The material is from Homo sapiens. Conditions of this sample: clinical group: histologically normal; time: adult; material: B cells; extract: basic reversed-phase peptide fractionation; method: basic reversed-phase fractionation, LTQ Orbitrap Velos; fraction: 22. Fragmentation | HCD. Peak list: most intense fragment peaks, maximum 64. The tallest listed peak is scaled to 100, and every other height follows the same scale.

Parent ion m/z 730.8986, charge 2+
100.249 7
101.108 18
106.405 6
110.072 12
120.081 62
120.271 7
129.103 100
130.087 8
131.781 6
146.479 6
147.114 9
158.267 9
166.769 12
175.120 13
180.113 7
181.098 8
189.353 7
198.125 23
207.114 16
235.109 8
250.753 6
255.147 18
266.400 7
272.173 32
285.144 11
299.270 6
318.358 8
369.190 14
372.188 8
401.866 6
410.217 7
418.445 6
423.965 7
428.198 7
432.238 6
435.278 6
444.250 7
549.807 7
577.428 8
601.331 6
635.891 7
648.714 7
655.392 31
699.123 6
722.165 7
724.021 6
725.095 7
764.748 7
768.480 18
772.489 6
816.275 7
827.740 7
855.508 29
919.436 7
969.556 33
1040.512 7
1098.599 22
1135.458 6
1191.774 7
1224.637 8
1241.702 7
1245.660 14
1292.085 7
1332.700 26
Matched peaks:
101.11	a(1)
120.08	immonium F
175.12	y(1)
198.13	b(2)-18
207.11	internal-SF-28
235.11	internal-SF
255.15	y(2)-17
272.17	y(2)
372.19	internal-NSLG
549.81	y(10)^2+
655.39	y(6)
768.48	y(7)
855.51	y(8)
969.56	y(9)
1098.60	y(10)
1245.66	y(11)
1332.70	y(12)
Call: KSFENSLGINVPR (99%)
PTMs: none | Monoisotopic mass: 1459.7783 Da | Precursor error: +3.0 ppm | Explained intensity: 46% | Species: Homo sapiens | Observed mass: 1459.783 Da | Order taken from the database: G8-V11